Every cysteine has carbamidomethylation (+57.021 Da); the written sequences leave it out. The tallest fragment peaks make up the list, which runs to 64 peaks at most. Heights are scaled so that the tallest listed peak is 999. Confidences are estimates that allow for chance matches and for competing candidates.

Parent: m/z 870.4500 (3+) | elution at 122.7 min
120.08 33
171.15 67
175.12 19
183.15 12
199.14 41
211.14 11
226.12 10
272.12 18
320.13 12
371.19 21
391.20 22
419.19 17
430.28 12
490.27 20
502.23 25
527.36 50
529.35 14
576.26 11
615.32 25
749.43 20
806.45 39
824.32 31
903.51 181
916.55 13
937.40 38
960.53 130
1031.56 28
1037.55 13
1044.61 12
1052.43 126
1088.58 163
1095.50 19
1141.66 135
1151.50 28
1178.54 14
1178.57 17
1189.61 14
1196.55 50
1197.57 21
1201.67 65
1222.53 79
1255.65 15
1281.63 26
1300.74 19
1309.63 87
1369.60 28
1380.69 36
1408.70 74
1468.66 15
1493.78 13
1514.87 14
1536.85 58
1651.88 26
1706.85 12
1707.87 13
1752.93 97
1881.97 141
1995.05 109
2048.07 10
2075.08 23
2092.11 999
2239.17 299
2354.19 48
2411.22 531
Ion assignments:
y11	1141.66
b9	1052.43
b11	1222.53
y5	527.36
b8	937.40
F immonium	120.08
b7	824.32
b12	1369.60
b10	1151.50
b13	1468.66
y8	916.55
y10	1044.61
b10(2+)	576.26
Leading candidate: HDVNEDNIDVAFVPGAFEIPLVAK 90%
Elemental formula: C119H181N29O37
Theoretical neutral mass: 2608.3173 Da
Precursor error: +4.2 ppm
Bonds covered: 10 of 23
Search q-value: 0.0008
From protein: 6,7-dimethyl-8-ribityllumazine synthase (ribH, P0C600)
Position in protein: 40-63
Measured neutral mass: 2608.328 Da

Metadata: The biological source of the sample is Staphylococcus aureus. 100 µg protein reduced (DTT), alkylated (iodoacetamide), trypsin digested, C18 cleaned; 500 ng on 50 cm PepMap C18 nanoLC, 155 min gradient; Orbitrap Fusion Lumos DDA, HCD, MS1 120k, MS2 30k. Enzymatic digestion was performed using trypsin. The experiment used Orbitrap Fusion Lumos as its mass spectrometer.